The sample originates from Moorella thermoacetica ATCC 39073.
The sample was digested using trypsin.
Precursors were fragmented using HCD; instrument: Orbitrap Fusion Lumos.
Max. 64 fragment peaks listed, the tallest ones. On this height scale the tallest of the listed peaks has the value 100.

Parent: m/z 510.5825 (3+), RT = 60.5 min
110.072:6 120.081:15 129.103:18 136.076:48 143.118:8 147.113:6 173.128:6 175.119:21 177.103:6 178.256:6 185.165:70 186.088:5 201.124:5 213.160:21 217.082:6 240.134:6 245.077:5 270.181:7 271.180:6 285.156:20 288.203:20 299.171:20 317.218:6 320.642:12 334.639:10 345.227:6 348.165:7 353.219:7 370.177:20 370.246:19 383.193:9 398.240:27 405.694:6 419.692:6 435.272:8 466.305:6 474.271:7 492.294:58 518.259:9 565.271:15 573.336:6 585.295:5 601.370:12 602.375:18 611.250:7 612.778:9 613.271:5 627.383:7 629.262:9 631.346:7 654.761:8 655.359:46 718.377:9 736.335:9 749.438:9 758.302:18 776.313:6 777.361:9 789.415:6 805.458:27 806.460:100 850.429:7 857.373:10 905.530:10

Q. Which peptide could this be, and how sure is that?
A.
1) EMEKEEVYGFLR, probability 0.99

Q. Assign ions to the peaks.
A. 120.081 imm F; 136.076 imm Y; 175.119 y1; 271.180 y2-NH3; 288.203 y2; 435.272 y3; 492.294 y4; 629.262 b5-H2O; 655.359 y5; 758.302 b6-H2O; 776.313 b6; 857.373 b7-H2O
Likely interfering peptide: LVGFGGGLAVK [z=2] - 147.113 y1; 213.160 b2; 270.181 b3; 317.218 y3; 474.271 b5; 601.370 y7; 805.458 y9